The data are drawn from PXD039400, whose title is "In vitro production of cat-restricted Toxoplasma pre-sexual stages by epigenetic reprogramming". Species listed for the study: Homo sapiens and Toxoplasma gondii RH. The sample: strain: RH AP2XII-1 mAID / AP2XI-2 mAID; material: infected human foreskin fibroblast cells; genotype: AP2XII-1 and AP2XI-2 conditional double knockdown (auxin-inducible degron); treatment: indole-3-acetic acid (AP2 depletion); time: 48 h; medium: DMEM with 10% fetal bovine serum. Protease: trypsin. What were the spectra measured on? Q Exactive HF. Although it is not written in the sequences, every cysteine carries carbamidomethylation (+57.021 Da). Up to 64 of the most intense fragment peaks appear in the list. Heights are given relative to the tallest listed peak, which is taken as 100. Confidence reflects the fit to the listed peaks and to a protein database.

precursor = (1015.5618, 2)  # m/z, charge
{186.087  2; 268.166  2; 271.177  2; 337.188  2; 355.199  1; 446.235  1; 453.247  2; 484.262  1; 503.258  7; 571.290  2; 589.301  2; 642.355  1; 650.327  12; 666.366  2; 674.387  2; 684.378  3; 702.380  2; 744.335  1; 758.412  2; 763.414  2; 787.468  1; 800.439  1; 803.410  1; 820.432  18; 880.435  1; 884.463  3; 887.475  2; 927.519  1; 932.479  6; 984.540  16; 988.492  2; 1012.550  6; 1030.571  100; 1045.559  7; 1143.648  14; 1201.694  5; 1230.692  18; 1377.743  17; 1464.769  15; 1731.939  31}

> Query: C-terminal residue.
Lysine, symbol K.

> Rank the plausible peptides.
1. GGAIPGLSFSLPIGIFGGGGQK (secure, 99%)

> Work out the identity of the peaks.
446.235 y5 | 503.258 y6 | 650.327 y7 | 763.414 y8 | 820.432 y9 | 1030.571 y11 | 1143.648 y12 | 1230.692 y13 | 1377.743 y14 | 1464.769 y15 | 1731.939 y18 | 186.087 b3 | 453.247 b6 | 800.439 b9 | 887.475 b10 | 803.410 y9-NH3 | 268.166 internal IPG | 355.199 internal PGLS | 589.301 internal PGLSFS

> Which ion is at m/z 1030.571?
What appears at m/z 1030.571 is y11, namely the last 11 residues (PIGIFGGGGQK), charge 1+.

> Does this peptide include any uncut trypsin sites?
Zero.

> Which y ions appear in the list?
y5, y6, y7, y8, y9, y11, y12, y13, y14, y15 and y18.